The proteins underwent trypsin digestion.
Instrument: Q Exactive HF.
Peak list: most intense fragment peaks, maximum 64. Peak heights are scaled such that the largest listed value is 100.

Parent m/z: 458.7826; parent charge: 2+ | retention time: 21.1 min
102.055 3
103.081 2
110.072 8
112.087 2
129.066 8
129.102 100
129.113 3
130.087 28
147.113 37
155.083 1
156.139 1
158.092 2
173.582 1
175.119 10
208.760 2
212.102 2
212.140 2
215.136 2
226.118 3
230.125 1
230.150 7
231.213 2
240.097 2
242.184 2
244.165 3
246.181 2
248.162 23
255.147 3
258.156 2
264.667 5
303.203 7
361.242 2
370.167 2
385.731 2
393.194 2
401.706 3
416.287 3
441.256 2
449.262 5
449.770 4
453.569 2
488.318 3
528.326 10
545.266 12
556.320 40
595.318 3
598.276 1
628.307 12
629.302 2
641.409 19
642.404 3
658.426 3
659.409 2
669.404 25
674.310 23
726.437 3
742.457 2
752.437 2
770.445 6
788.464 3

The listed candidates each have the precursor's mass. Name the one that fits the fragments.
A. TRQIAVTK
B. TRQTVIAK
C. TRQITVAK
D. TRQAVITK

D
For the b and y ions, the match counts are 7 for A, 5 for B, 5 for C and 9 for D.

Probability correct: 95%
What each peak is: 112.09 -> R-NH3 immonium, 129.10 -> y1-H2O, 129.11 -> R immonium, 130.09 -> y1-NH3, 147.11 -> y1, 230.15 -> y2-H2O, 248.16 -> y2, 258.16 -> b2, 361.24 -> y3, 385.73 -> b7^2, 528.33 -> a5, 556.32 -> b5, 641.41 -> a6, 659.41 -> y6, 669.40 -> b6, 742.46 -> a7, 752.44 -> b7-H2O, 770.45 -> b7